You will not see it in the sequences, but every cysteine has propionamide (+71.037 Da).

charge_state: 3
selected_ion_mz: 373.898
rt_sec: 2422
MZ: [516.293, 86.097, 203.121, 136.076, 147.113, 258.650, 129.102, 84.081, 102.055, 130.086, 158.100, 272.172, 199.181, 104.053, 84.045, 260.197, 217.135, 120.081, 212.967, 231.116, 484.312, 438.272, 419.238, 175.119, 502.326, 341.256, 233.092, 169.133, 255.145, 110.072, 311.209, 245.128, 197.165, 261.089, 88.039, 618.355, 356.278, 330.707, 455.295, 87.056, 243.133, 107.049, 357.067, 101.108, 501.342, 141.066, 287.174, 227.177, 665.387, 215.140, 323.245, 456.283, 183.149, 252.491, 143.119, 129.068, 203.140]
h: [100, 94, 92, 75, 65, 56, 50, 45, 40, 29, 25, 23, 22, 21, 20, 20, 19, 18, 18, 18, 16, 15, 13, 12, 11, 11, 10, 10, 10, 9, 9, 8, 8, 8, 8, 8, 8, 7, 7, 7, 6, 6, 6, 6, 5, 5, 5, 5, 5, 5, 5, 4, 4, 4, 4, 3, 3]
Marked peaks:
147.113	y1
260.197	y2
502.326	y4
665.387	y5
341.256	b3
455.295	b4
618.355	b5
129.102	y1-H2O
130.086	y1-NH3
484.312	y4-H2O
323.245	b3-H2O
438.272	b4-NH3
101.108	a1
84.045	imm. E-H2O
84.081	imm. K-NH3
86.097	imm. L/I
87.056	imm. N
102.055	imm. E
136.076	imm. Y
What it could be: {"KVINYELIK": "99%"}
Formula: C53H90N12O14 | Order not shown by the fragments: K1-I3, E6-L7

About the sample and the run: The sample is from Bos taurus. Recorded for this sample: strain: German Holstein; material: kidney cortex and medulla; medium: total mixed ration, 15% crude protein. The digesting enzyme was trypsin. The data come from Q Exactive HF.